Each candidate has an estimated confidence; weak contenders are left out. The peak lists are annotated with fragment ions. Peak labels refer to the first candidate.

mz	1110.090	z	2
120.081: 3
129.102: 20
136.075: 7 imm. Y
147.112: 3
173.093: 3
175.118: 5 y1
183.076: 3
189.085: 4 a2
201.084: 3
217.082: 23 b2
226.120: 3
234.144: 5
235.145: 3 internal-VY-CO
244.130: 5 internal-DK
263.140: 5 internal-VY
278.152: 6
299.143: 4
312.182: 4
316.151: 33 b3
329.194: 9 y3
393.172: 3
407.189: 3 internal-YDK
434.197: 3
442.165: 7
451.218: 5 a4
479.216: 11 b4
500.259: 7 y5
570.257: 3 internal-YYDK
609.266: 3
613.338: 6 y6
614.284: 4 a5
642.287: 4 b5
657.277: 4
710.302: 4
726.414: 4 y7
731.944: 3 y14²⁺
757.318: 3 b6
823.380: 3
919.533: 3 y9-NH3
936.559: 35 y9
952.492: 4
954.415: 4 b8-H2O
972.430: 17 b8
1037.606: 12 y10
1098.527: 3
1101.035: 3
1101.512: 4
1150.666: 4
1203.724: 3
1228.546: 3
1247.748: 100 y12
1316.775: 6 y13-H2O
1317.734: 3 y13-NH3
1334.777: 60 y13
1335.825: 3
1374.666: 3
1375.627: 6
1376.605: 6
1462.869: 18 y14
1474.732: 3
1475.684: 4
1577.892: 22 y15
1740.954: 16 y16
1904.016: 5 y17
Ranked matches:
* SEVYYDKSPLTPILLGNPGR	secure
Mods: none
Bond coverage: 14 of 19
Protein: 11-beta-hydroxysteroid dehydrogenase 1 (Hsd11b1, P50172)
Location: 254-273
Organism: Mus musculus
Residues whose order the peaks leave open: S1-E2, P9-L10, P12-I13, G16-N17, P18-G19

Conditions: Material from Mus musculus was analysed. The study asks how amino acids regulate ammonia removal and shows that SIRT4 removes lysine carbamylation from ornithine transcarbamylase (OTC K307) to inactivate it. These two runs are carbamyl-lysine-enriched peptide analyses of mouse liver, used to screen for carbamylated proteins. The digesting enzyme was trypsin. Recorded with HCD fragmentation (instrument: Orbitrap Fusion Lumos).